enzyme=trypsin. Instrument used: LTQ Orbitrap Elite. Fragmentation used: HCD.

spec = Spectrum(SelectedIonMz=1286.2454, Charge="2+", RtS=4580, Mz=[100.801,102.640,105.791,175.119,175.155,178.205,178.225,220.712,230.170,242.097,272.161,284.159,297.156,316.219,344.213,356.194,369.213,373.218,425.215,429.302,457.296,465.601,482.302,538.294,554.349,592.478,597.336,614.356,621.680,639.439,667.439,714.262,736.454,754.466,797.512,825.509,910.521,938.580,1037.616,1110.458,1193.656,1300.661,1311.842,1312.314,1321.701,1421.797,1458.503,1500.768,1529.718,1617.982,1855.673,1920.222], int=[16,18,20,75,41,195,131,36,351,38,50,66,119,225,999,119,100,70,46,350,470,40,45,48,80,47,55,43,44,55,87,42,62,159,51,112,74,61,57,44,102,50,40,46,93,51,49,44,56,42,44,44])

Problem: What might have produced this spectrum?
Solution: [TMT6plex]-NLPISALVNVGAPVSPAQAGLPTR (confidence 0.99)

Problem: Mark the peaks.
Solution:
- y1, 175.119
- whole tag, 230.170
- internal-ISA, 272.161
- internal-PVS, 284.159
- internal-PAQ, 297.156
- a1, 316.219
- b1, 344.213
- y3-17, 356.194
- internal-PISA, 369.213
- y3, 373.218
- internal-PAQAG, 425.215
- a2, 429.302
- b2, 457.296
- internal-PAQAGL, 538.294
- b3, 554.349
- y12^2, 597.336
- y6, 614.356
- a4, 639.439
- b4, 667.439
- b5-18, 736.454
- b5, 754.466
- a6, 797.512
- b6, 825.509
- y9, 910.521
- b7, 938.580
- y12, 1193.656
- y14, 1321.701